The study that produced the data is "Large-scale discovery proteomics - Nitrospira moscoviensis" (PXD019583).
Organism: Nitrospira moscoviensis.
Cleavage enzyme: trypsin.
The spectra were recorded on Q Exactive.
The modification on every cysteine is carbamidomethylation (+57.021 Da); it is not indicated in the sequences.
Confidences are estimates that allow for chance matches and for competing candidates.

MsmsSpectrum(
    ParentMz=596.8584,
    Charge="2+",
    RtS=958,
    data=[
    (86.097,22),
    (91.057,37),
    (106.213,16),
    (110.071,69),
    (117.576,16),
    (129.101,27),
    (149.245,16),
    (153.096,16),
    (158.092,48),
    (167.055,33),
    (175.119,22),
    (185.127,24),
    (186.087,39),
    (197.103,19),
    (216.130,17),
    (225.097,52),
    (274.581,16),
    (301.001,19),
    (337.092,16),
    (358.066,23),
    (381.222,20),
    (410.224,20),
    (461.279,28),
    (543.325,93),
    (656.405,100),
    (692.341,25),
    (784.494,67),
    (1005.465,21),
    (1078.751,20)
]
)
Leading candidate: LASHKLPVATR (99%)
Chemical formula: C53H93N17O14; Calculated monoisotopic mass: 1191.7088 Da; Error: -5.5 ppm; Bonds covered: 6 of 10; Protein: Large ribosomal subunit protein uL16 (rplP, A0A0K2G9J2); Organism: Nitrospira moscoviensis; Stretches of unproven order: L1-A2, P7-T10
Assignments: Imm-L/I (86.097), Imm-H (110.071), y(1)-NH3 (158.092), y(1) (175.119), b(2) (185.127), internal SH-CO (197.103), internal SH (225.097), y(8)²⁺ (461.279), y(5) (543.325), y(6) (656.405), y(7) (784.494)